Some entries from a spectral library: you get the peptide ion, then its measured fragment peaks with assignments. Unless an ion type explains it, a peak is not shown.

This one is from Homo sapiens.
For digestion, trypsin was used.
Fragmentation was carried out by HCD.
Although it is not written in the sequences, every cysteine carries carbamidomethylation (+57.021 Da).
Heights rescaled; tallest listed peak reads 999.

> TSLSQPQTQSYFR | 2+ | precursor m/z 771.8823
```
[101.0711,183] imm Q
[120.0804,52] imm F
[136.0753,153] imm Y
[161.0912,61] a2+
[171.0753,60] b2-H2O+
[173.1276,73] internal SL-CO
[175.1185,167] y1+
[189.0864,148] b2+
[201.1227,142] internal SL
[216.0967,62] internal SQ
[226.1178,77] internal QP
[284.1600,234] b3-H2O+
[302.1692,60] b3+
[371.1906,61] b4-H2O+
[389.1993,62] b4+
[499.2459,58] b5-H2O+
[513.7516,66] y8++
[568.7742,53] y9-H2O++
[572.2798,83] y4+
[700.3352,76] y5+
[801.3848,100] y6+
[1026.4956,999] y8+
[1154.5441,73] y9+
[1241.5863,108] y10+
```
Probability correct: 99%